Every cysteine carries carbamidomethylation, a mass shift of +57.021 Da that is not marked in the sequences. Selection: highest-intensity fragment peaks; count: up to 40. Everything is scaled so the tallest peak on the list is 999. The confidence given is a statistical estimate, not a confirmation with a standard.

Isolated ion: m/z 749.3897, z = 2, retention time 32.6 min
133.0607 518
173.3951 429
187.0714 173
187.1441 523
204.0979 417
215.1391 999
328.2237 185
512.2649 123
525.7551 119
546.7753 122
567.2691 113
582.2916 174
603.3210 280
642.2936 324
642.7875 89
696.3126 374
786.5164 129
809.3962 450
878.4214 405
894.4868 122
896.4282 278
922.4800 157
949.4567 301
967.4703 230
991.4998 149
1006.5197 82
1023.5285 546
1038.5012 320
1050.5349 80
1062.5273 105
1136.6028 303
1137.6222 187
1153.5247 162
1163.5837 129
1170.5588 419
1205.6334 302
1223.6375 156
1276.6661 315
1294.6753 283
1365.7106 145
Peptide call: TLIPFHNAELSAAN
ID confidence: secure
PTMs: none
Formula: C67H104N18O21
Theoretical neutral mass: 1496.7623 Da
Precursor error: +1.7 ppm
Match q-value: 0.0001
From protein: Foldase protein PrsA (prsA, A0A0D8FUV8)
Residues: 264-277
Organism: Ferrimicrobium acidiphilum
Neutral mass: 1496.765 Da
Cleavage: one end was not made by the enzyme
Marked peaks: y1 133.0607, y2-NH3 187.0714, a2 187.1441, y2 204.0979, b2 215.1391, b3 328.2237, b9^2 512.2649, internal PFHNA 567.2691, b11-H2O^2 603.3210, internal PFHNAE 696.3126, b8 894.4868, b9 1023.5285, b10 1136.6028, y11-NH3 1153.5247, y11 1170.5588, b11-H2O 1205.6334, b11 1223.6375, b12-H2O 1276.6661, b12 1294.6753, b13 1365.7106

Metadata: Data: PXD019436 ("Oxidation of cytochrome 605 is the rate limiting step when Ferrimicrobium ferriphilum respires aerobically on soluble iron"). The sample under study is from Ferrimicrobium acidiphilum DSM 19497. The sample: run type: fraction series; strain: DSM 19497; material: cells; fraction: basic reverse phase fraction 11. Enzyme used for proteolysis: trypsin. MS2 spectra: HCD, acquired on Orbitrap Fusion.